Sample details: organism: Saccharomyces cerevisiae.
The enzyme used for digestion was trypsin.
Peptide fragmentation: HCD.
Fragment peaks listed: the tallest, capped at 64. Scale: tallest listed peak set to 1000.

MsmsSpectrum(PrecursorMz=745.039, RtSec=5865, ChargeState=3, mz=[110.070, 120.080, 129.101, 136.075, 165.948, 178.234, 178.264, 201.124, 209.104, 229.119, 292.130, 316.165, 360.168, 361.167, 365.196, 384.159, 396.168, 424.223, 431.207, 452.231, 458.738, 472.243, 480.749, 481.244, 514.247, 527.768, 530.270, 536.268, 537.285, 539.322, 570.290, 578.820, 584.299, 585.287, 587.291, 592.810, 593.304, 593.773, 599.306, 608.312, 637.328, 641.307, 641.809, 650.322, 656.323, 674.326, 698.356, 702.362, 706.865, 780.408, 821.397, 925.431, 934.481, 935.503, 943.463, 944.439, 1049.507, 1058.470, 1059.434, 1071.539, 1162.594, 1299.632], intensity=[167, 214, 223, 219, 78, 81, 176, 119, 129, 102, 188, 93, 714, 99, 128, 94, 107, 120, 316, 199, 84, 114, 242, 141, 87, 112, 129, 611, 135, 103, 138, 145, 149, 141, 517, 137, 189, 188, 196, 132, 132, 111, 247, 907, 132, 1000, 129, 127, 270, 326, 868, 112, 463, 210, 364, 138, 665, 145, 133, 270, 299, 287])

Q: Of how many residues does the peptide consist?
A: 20 residues.

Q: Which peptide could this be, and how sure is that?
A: LKDNHATYQLDLFSGVAHGF
Posterior probability: 99%

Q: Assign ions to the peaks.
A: 360.168 [y_3]; 431.207 [y_4]; 530.270 [y_5]; 587.291 [y_6]; 674.326 [y_7]; 821.397 [y_8]; 934.481 [y_9]; 1049.507 [y_10]; 1162.594 [y_11]; 608.312 [b_5]; 780.408 [b_7]; 943.463 [b_8]; 472.243 [b_8++]; 1071.539 [b_9]; 536.268 [b_9++]; 592.810 [b_10++]; 1299.632 [b_11]; 650.322 [b_11++]; 706.865 [b_12++]; 656.323 [y_7-H2O]; 458.738 [y_9-H2O++]; 584.299 [b_10-NH3++]; 641.307 [b_11-H2O++]; 641.809 [b_11-NH3++]; 698.356 [b_12-NH3++]; 201.124 [int(LD-CO)]; 209.104 [int(HA)]; 229.119 [int(LD)]; 292.130 [int(YQ)]; 365.196 [int(GVAH)]; 110.070 [imm H]; 120.080 [imm F]; 136.075 [imm Y]